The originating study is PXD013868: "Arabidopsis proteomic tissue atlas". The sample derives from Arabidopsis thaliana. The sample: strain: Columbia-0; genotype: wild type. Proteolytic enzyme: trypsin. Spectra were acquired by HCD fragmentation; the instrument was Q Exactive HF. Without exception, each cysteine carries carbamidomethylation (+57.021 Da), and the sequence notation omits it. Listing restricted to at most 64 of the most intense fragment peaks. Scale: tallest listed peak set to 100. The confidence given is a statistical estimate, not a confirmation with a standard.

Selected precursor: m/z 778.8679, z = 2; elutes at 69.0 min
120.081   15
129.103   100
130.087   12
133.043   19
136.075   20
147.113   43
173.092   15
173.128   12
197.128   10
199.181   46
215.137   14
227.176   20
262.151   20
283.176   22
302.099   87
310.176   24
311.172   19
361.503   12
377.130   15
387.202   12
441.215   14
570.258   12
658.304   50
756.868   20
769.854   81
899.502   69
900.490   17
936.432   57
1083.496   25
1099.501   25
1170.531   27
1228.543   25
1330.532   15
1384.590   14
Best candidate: LLCSFSEESELSR
Match probability: 0.90
Next best: none
Modifications: only the fixed ones
Chemical formula: C65H105N17O25S
Calculated monoisotopic mass: 1555.7188 Da
Mass error: +1.6 ppm
Explained intensity: 33%
Backbone bonds with an ion: 5 of 12
Order not fixed by the main ion series: S6-L11, S12-R13
Fragment matches: 120.081 is immonium F | 133.043 is immonium C(cam) | 199.181 is a2 | 227.176 is b2 | 262.151 is y2 | 387.202 is b3 | 769.854 is p-H2O++ | 936.432 is y8 | 1083.496 is y9 | 1170.531 is y10